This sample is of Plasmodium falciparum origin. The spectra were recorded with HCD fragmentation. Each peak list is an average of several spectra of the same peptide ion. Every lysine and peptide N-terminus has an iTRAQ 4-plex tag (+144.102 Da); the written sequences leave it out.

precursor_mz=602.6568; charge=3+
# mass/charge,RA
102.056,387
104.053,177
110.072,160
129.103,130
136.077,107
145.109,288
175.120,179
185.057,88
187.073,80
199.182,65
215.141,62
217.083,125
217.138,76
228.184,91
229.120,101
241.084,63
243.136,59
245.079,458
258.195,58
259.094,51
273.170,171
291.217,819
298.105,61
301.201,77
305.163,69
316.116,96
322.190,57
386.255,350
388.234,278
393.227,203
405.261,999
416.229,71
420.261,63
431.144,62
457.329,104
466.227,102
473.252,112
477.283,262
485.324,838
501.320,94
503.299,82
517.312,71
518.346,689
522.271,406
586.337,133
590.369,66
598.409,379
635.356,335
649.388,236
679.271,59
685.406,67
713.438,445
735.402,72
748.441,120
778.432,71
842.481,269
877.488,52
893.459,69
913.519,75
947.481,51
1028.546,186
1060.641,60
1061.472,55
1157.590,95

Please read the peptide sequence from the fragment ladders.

The precursor is at m/z 602.6568, its charge is 3+, and its neutral mass is 1804.949 Da.

In the y series, reading runs from the C-terminus and begins at water plus a proton (19.018):
y1 291.217: +272.199 = K(+144.10)
y2 405.261: +114.044 = N
y3 518.346: +113.085 = L/I
y4 649.388: +131.042 = M
y5 778.432: +129.044 = E
y6 893.459: +115.027 = D
Step from the final y ion to the whole peptide (MH+): 912.50 = a gap of unknown composition

b ladder from the N-terminus, baseline proton = 1.007:
b1 273.170: +272.163 = Q with the terminal +144.10
b2 386.255: +113.085 = L/I
b3 485.324: +99.069 = V
b4 598.409: +113.085 = L/I
b5 713.438: +115.029 = D
b6 842.481: +129.043 = E
b7 913.519: +71.038 = A
b8 1028.546: +115.027 = D
b9 1157.590: +129.044 = E

The peptide assignment is QLVIDEADEMLNK, for which the calculated mass is 1804.948 Da. The steps do not tell L from I, so the letters chosen there are not shown by the ladders.

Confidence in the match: firm
Explained peaks: 405.261: y2 | 485.324: b3 | 291.217: y1 | 518.346: y3 | 245.079: internal-DE | 713.438: b5 | 102.056: imm. E | 598.409: b4 | 386.255: b2 | 145.109: tag ion | 388.234: y2-NH3 | 842.481: b6 | 649.388: y4 | 1028.546: b8 | 104.053: imm. M | 273.170: b1 | 217.083: internal-DE-CO | 457.329: a3 | 229.120: internal-ID | 316.116: internal-DEA | 1157.590: b9 | 501.320: y3-NH3 | 187.073: internal-AD | 913.519: b7 | 778.432: y5 | 893.459: y6 | 431.144: internal-DEAD | 298.105: internal-DEA-H2O